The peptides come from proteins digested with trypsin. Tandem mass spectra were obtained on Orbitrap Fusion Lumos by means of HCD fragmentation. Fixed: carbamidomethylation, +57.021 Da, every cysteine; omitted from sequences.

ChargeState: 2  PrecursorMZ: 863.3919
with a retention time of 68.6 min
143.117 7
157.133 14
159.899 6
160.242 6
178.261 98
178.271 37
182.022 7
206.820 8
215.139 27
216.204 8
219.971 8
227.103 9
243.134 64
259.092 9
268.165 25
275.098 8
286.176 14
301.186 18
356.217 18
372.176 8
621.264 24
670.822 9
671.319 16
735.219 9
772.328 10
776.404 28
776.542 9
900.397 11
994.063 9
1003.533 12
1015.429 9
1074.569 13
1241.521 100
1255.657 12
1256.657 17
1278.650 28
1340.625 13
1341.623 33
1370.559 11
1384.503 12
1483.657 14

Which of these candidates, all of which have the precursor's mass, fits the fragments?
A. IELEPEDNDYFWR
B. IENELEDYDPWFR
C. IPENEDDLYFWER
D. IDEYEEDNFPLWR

Option A, IELEPEDNDYFWR. The matched b and y ions number 9 for A, 2 for B, 0 for C and 0 for D.

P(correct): 99%
Peak identities:
215.14: a2
243.13: b2
356.22: b3
372.18: int ELE
621.26: y9(2+)
671.32: y4
900.40: y6
1015.43: y7
1241.52: y9
1370.56: y10
1483.66: y11